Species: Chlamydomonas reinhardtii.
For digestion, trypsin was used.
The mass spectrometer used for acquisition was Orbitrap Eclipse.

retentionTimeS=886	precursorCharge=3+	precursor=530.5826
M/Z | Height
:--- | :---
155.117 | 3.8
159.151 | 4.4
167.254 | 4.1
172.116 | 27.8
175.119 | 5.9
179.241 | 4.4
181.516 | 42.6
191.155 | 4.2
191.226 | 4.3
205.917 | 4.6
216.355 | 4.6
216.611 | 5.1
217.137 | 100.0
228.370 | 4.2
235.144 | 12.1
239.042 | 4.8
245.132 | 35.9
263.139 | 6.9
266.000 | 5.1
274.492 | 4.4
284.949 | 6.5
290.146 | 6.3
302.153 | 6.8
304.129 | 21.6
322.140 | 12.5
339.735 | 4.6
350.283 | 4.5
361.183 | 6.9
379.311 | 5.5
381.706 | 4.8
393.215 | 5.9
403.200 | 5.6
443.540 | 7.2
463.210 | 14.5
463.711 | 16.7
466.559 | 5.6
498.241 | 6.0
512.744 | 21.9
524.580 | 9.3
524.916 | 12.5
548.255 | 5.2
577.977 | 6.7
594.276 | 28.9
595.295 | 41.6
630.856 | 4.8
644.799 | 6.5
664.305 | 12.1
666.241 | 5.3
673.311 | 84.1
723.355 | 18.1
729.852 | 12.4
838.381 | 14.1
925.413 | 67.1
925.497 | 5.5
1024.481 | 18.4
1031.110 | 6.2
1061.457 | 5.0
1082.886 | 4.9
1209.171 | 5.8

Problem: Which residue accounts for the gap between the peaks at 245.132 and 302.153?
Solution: The observed gap, 57.021, agrees with the residue mass of glycine (G), 57.021.

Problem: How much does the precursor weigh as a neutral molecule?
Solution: 1588.726 Da; that is (m/z − 1.00728) times 3.

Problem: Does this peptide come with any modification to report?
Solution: No modifications to list.

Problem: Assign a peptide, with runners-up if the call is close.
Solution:
#1 MLGTYVSDQPHADR: confident

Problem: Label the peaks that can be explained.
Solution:
175.12  y1
217.14  a2
235.14  internal-YV-CO
245.13  b2
263.14  internal-YV
290.15  y2
302.15  b3
304.13  internal-GTY-H2O
322.14  internal-GTY
361.18  y3
403.20  b4
463.21  y8^2+
463.71  y8^2+ isotope
498.24  y4
512.74  y9^2+
524.58  precursor-H2O^3+
524.92  precursor-H2O^3+ isotope
548.26  b5-H2O
594.28  y10^2+
595.30  y5
644.80  y11^2+
664.31  y12-H2O^2+
673.31  y12^2+
723.36  y6
729.85  y13^2+
838.38  y7
925.41  y8
1024.48  y9

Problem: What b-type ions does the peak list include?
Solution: b2, b3 and b4.

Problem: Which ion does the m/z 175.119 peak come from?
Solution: The peak at m/z 175.119 belongs to y1, i.e. the last residue (R), charge 1+.

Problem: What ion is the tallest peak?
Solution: The peak at m/z 217.137 is a2: the first 2 residues (ML), charge 1+, minus CO.

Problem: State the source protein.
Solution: Uncharacterized protein (CHLRE_02g144450v5, A8J0T8), residues 136 to 149.